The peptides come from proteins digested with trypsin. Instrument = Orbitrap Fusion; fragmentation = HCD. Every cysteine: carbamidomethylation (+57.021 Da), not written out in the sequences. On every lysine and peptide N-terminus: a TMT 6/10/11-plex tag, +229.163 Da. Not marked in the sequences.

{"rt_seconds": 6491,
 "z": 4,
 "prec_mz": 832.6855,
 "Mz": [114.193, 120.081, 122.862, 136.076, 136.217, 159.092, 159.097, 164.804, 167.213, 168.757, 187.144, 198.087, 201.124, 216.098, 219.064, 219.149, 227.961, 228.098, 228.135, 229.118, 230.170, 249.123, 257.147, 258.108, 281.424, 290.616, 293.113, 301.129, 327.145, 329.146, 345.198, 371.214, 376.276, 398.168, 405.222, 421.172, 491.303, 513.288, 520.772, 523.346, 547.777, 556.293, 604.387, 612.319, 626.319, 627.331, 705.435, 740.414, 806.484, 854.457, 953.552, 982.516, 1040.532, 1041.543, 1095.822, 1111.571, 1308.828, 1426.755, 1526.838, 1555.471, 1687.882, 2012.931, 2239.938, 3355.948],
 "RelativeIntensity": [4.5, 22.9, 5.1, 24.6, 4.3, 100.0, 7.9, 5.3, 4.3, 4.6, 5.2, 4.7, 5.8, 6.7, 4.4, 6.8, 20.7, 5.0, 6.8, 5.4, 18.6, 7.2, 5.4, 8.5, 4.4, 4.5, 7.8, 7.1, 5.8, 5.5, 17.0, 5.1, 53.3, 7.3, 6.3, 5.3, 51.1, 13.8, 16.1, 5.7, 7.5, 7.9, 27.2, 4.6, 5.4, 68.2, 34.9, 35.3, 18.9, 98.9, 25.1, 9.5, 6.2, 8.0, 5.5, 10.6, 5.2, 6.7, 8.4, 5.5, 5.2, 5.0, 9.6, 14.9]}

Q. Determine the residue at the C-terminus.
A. Lysine, K.

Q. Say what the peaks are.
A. y1 at 376.276, y2 at 491.303, y3 at 604.387, y4 at 705.435, y5 at 806.484, y6 at 953.552, y11 at 1426.755, b1 at 345.198, b3 at 513.288, b4 at 627.331, b5 at 740.414, b6 at 854.457, b7 at 1040.532, b8 at 1111.571, int SAG-H2O at 198.087, int VE-CO at 201.124, int SAG at 216.098, int NI at 228.135, int VE at 229.118, int FT at 249.123, int GAE at 258.108, int EY at 293.113, int NW at 301.129, int AGAE at 329.146, int GAEY at 421.172, immonium F at 120.081, immonium Y at 136.076, immonium W at 159.092, whole tag at 230.170, b7 iso1 at 1041.543

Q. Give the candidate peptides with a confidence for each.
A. DPANINWASAGAEYIVESTGVFTTIDK
Estimated probability: 99%

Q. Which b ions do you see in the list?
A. b1, b3, b4, b5, b6, b7 and b8.

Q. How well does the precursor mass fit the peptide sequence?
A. Expected m/z 832.6842; deviation +1.6 ppm.

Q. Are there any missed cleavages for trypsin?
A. None.